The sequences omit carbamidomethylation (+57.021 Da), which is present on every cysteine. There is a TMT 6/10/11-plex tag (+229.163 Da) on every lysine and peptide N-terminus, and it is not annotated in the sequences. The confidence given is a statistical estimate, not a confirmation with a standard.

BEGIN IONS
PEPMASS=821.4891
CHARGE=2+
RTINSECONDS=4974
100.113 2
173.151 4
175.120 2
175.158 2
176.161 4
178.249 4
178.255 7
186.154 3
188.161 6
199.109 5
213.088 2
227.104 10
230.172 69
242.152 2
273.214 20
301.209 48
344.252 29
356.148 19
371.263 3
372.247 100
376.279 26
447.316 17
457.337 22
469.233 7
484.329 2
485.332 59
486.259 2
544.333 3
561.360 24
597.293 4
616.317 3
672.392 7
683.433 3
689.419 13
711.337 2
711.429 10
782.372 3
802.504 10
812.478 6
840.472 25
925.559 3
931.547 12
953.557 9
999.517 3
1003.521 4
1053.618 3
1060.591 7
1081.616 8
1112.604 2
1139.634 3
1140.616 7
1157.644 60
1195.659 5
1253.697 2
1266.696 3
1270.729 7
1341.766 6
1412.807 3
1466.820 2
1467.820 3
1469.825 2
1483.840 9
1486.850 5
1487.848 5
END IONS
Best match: AALPEELQNAK - 0.99
Mods: only the fixed ones
Chemical formula: C67[13C]8H126N16[15N]2O22
Calculated mass: 1640.9503 Da
Error: +8.1 ppm
Cleavages seen: 10 of 10
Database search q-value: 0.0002
From protein: ATPase (Dhaf_3829, B8FRT5)
Position in protein: 52-62
Species: Desulfitobacterium hafniense
Precursor neutral mass: 1640.964 Da
Residues whose order the peaks leave open: none
Fragment assignments: {"199.11": "internal PE-CO", "227.10": "internal PE", "230.17": "whole tag", "242.15": "internal LQ", "273.21": "a_1+", "301.21": "b_1+", "344.25": "a_2+", "356.15": "internal PEE", "372.25": "b_2+", "376.28": "y_1+", "447.32": "y_2+", "457.34": "a_3+", "469.23": "internal LPEE", "485.33": "b_3+", "544.33": "y_3-NH3+", "561.36": "y_3+", "597.29": "internal PEELQ", "672.39": "y_4-NH3+", "683.43": "a_5+", "689.42": "y_4+", "711.34": "internal PEELQN", "711.43": "b_5+", "802.50": "y_5+", "812.48": "precursor-H2O++", "840.47": "b_6+", "925.56": "a_7+", "931.55": "y_6+", "953.56": "b_7+", "1053.62": "a_8+", "1060.59": "y_7+", "1081.62": "b_8+", "1139.63": "y_8-H2O+", "1140.62": "y_8-NH3+", "1157.64": "y_8+", "1195.66": "b_9+", "1253.70": "y_9-NH3+", "1266.70": "b_10+", "1270.73": "y_9+", "1341.77": "y_10+"}

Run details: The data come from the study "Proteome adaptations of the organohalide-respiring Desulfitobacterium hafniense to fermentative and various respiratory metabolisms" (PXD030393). Origin (species): Desulfitobacterium hafniense DCB-2. Conditions of this sample: strain: DCB-2; material: cells; extract: OFF-Gel peptide fraction; fraction: 01. Digestion enzyme: trypsin. Fragment spectra were generated by HCD and measured on Orbitrap Fusion Lumos.